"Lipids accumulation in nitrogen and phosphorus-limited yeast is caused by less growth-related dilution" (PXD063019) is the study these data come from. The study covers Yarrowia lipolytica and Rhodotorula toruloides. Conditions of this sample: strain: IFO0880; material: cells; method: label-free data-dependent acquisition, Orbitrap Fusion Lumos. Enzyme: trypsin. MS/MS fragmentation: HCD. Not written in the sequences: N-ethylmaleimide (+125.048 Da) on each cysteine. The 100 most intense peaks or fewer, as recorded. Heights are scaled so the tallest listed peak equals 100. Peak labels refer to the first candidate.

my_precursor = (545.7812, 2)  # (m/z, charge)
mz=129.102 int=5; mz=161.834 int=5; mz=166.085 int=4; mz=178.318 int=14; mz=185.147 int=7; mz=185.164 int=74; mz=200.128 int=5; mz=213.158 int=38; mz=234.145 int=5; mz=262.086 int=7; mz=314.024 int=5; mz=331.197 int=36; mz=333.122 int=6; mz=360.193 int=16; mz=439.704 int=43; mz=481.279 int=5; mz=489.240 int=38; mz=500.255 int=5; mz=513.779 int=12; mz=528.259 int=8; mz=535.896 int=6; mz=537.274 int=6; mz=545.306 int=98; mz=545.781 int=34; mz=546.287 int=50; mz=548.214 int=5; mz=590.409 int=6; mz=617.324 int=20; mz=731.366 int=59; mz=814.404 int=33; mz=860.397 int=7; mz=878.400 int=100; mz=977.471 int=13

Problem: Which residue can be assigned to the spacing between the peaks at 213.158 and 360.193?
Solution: The distance between the peaks is 147.035, which fits the residue mass of methionine (M) with oxidation, 147.035.

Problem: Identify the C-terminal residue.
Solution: Lysine (K)

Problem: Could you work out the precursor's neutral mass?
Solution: 1089.548 Da = 2 × (m/z − 1.00728).

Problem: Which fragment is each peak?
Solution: 129.102 is y1-H2O | 185.164 is a2 | 213.158 is b2 | 234.145 is y2 | 262.086 is int M[+15.9949]N | 331.197 is y3 | 333.122 is int M[+15.9949]NA | 360.193 is b3 | 439.704 is y9(2+) | 481.279 is b5-CH4SO | 489.240 is y10(2+) | 513.779 is parent-CH4SO(2+) | 545.781 is parent(2+) | 617.324 is y7 | 731.366 is y8 | 814.404 is y9-CH4SO | 860.397 is y9-H2O | 878.400 is y9 | 977.471 is y10

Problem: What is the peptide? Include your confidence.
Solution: IVM[+15.9949]NAGGTPSK
Est. probability: 99%

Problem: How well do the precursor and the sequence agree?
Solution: m/z (calc) = 545.7817; error = -0.9 ppm.